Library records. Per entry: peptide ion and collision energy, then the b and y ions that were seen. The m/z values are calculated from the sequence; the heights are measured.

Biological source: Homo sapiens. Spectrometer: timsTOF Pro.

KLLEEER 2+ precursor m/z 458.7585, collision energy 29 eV
Mz 304.1616 | int 46 | ann y2
Mz 433.2041 | int 100 | ann y3
Mz 562.2467 | int 37 | ann y4
Mz 675.3308 | int 63 | ann y5
Mz 788.4149 | int 71 | ann y6

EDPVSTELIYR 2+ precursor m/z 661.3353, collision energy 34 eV
Mz 338.1823 | int 26 | ann y2
Mz 564.3504 | int 26 | ann y4
Mz 693.3930 | int 17 | ann y5
Mz 794.4407 | int 40 | ann y6
Mz 881.4727 | int 100 | ann y7
Mz 980.5411 | int 25 | ann y8
Mz 1077.5939 | int 24 | ann y9

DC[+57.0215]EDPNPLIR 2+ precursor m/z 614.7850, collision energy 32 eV
Mz 276.0649 | int 25 | ann b2
Mz 288.2030 | int 18 | ann y2
Mz 405.1075 | int 13 | ann b3
Mz 498.3398 | int 13 | ann y4
Mz 520.1344 | int 18 | ann b4
Mz 612.3828 | int 21 | ann y5
Mz 617.1872 | int 9 | ann b5
Mz 709.4355 | int 100 | ann y6
Mz 731.2301 | int 9 | ann b6
Mz 824.4625 | int 45 | ann y7
Mz 828.2828 | int 7 | ann b7
Mz 941.3669 | int 5 | ann b8
Mz 953.5051 | int 22 | ann y8
Mz 1054.4509 | int 6 | ann b9

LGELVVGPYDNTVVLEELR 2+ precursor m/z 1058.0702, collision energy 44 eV
Mz 413.2395 | int 71 | ann b4
Mz 512.3079 | int 100 | ann b5
Mz 546.2882 | int 80 | ann y4
Mz 611.3763 | int 90 | ann b6
Mz 668.3978 | int 24 | ann b7
Mz 958.5568 | int 16 | ann y8
Mz 1072.5997 | int 32 | ann y9
Mz 1187.6266 | int 20 | ann y10
Mz 1447.7427 | int 90 | ann y12

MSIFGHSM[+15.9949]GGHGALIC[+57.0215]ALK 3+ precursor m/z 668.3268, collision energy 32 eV
Mz 332.1638 | int 56 | ann b3
Mz 491.2646 | int 48 | ann y4
Mz 548.8002 | int 100 | ann y11^2+
Mz 604.3487 | int 50 | ann y5
Mz 608.2553 | int 46 | ann b12^2+
Mz 643.7739 | int 61 | ann b13^2+
Mz 665.8339 | int 55 | ann y13^2+
Mz 700.3159 | int 65 | ann b14^2+
Mz 717.4327 | int 73 | ann y6
Mz 734.3634 | int 62 | ann y14^2+
Mz 756.8580 | int 35 | ann b15^2+
Mz 760.3447 | int 6 | ann b7
Mz 762.8741 | int 43 | ann y15^2+
Mz 788.4698 | int 41 | ann y7
Mz 836.4083 | int 56 | ann y16^2+
Mz 845.4913 | int 34 | ann y8
Mz 872.3918 | int 42 | ann b17^2+
Mz 892.9504 | int 99 | ann y17^2+
Mz 936.4664 | int 74 | ann y18^2+

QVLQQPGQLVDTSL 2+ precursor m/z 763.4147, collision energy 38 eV
Mz 469.2769 | int 55 | ann b4
Mz 534.2770 | int 90 | ann y5
Mz 751.4097 | int 58 | ann b7
Mz 879.4683 | int 43 | ann b8
Mz 929.4938 | int 94 | ann y9
Mz 992.5524 | int 62 | ann b9
Mz 1091.6207 | int 100 | ann b10
Mz 1206.6477 | int 59 | ann b11

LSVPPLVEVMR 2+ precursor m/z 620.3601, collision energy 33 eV
Mz 405.2278 | int 37 | ann y3
Mz 534.2704 | int 32 | ann y4
Mz 633.3389 | int 100 | ann y5
Mz 746.4229 | int 42 | ann y6
Mz 843.4757 | int 47 | ann y7
Mz 940.5284 | int 38 | ann y8
Mz 1126.6289 | int 37 | ann y10

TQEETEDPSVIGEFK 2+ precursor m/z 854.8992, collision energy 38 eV
Mz 230.1135 | int 71 | ann b2
Mz 359.1561 | int 64 | ann b3
Mz 423.2238 | int 38 | ann y3
Mz 480.2453 | int 53 | ann y4
Mz 488.1987 | int 87 | ann b4
Mz 589.2464 | int 100 | ann b5
Mz 593.3293 | int 58 | ann y5
Mz 692.3978 | int 40 | ann y6
Mz 718.2890 | int 38 | ann b6
Mz 833.3159 | int 40 | ann b7
Mz 876.4825 | int 41 | ann y8
Mz 991.5095 | int 76 | ann y9
Mz 1116.4691 | int 32 | ann b10
Mz 1221.5997 | int 60 | ann y11
Mz 1350.6423 | int 24 | ann y12
Mz 1479.6849 | int 32 | ann y13

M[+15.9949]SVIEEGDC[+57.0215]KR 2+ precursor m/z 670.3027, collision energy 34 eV
Mz 235.0747 | int 100 | ann b2
Mz 334.1431 | int 35 | ann b3
Mz 463.2446 | int 48 | ann y3
Mz 578.2715 | int 65 | ann y4
Mz 635.2930 | int 42 | ann y5
Mz 764.3356 | int 58 | ann y6
Mz 877.3608 | int 31 | ann b8
Mz 893.3782 | int 26 | ann y7
Mz 1006.4622 | int 47 | ann y8
Mz 1105.5306 | int 46 | ann y9